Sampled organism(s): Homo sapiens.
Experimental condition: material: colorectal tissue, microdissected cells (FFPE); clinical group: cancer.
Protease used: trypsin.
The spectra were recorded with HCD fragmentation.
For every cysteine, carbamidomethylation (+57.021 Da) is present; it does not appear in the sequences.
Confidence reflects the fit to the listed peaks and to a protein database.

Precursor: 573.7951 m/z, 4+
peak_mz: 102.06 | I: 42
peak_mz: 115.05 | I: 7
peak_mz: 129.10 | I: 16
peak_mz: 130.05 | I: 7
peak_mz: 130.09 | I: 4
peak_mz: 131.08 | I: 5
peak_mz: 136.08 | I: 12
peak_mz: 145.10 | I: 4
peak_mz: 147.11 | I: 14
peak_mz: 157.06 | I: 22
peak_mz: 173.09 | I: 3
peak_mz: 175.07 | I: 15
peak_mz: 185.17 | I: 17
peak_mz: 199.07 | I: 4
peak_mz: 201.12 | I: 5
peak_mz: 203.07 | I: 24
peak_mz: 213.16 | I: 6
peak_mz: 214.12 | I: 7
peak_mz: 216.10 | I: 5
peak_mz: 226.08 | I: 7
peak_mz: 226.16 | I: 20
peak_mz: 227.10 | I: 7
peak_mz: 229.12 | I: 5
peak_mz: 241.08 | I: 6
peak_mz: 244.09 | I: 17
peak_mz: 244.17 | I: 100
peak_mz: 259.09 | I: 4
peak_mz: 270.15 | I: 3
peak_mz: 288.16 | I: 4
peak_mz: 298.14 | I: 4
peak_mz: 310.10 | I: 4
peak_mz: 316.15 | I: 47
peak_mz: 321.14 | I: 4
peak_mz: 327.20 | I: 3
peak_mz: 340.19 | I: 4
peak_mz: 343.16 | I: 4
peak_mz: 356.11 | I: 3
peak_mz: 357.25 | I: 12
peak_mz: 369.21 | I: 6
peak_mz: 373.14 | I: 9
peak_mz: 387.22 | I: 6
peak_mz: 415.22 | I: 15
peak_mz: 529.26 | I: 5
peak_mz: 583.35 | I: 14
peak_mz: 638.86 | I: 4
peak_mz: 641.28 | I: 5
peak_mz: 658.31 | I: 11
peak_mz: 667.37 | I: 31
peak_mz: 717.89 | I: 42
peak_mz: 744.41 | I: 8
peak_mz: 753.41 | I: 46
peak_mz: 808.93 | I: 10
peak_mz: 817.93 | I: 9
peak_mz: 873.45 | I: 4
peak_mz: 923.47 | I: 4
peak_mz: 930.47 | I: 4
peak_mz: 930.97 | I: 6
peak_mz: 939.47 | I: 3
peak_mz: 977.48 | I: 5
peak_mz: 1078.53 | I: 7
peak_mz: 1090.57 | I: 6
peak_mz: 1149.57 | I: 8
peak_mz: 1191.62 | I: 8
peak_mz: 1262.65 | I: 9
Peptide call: SDLVNEEATGQFRVYPELPK, probability 0.99
PTMs: none
Calculated mass: 2291.1434 Da
Precursor mass error: +3.4 ppm
Backbone bonds with an ion: 13 of 19
Organism: Homo sapiens
Neutral mass: 2291.151 Da
Fragment ions: 102.06 (imm(E)), 129.10 (y1-H2O), 130.09 (y1-NH3), 136.08 (imm(Y)), 145.10 (internal-AT-CO), 147.11 (y1), 173.09 (internal-AT), 175.07 (a2), 185.17 (internal-LV-CO), 201.12 (internal-DL-CO), 203.07 (b2), 213.16 (internal-LV), 214.12 (internal-VN), 216.10 (internal-NE-CO), 226.08 (internal-NE-H2O), 226.16 (y2-H2O), 227.10 (internal-PE), 229.12 (internal-DL), 241.08 (internal-EE-H2O), 244.09 (internal-NE), 244.17 (y2), 259.09 (internal-EE), 288.16 (a3), 298.14 (b3-H2O), 316.15 (b3), 327.20 (internal-LVN), 340.19 (internal-PEL), 343.16 (internal-VNE), 357.25 (y3), 373.14 (internal-NEE), 387.22 (a4), 415.22 (b4), 529.26 (b5), 583.35 (y5), 638.86 (y10 2+), 641.28 (b6-NH3), 658.31 (b6), 667.37 (y11 2+), 717.89 (y12 2+), 744.41 (y13-H2O 2+), 753.41 (y13 2+), 808.93 (y14-H2O 2+), 817.93 (y14 2+), 873.45 (y15-H2O 2+), 930.47 (y16-H2O 2+), 930.97 (y16-NH3 2+), 939.47 (y16 2+)